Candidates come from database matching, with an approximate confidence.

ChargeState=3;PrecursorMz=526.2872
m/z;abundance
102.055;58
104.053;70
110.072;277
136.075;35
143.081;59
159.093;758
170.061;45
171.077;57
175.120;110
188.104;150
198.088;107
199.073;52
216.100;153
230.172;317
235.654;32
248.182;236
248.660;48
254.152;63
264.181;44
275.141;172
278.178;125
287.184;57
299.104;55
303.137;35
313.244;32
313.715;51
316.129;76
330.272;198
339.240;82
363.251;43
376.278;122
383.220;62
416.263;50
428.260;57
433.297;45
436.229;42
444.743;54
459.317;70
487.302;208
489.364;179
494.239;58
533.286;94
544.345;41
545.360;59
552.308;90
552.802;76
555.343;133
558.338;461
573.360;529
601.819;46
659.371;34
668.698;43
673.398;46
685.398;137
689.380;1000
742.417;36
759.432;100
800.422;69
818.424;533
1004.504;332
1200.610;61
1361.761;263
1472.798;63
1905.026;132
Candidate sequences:
  NTK[TMT6plex]WEMAAQLR (confidence 0.99)
Modified residues: a TMT 6/10/11-plex tag on K3
Calculated mass: 1575.8394 Da
Mass error: +0.2 ppm
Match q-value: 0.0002
Source protein: Neurofilament heavy polypeptide (Nefh, P19246)
Position in protein: 371-381
Neutral mass: 1575.840 Da
Order not fixed by the main ion series: N1-T2, Q9-L10
Annotated peaks: y6 = 689.38, immonium W = 159.09, y7 = 818.42, b3 = 573.36, y5 = 558.34, y8 = 1004.50, cleaved tag = 230.17, y9 = 1361.76, y4 = 487.30, b2 = 216.10, a2 = 188.10, b3-H2O = 555.34, b3-H2O++ = 278.18, y1 = 175.12, b2-H2O = 198.09, b4 = 759.43, int. WE = 316.13, immonium M = 104.05, int. TK[TMT6plex] = 459.32, y7-H2O = 800.42, int. AA = 143.08, a3 = 545.36, y8-NH3++ = 494.24, immonium E = 102.06, b3++ = 287.18, b5++ = 444.74, b2-NH3 = 199.07, y3 = 416.26, b5-NH3++ = 436.23, int. K[TMT6plex]W = 544.35, b4-NH3 = 742.42

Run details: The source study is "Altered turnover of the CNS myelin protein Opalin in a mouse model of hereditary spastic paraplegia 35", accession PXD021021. Organism of origin: Mus musculus. The sample: material: brain myelin; mixed conditions: wild type and FA2H knockout at 6, 13 and 17 months. For digestion, trypsin was used. Acquisition instrument: LTQ Orbitrap Velos. Multiply charged fragments may be listed at their singly charged m/z, since the data were charge-deconvoluted.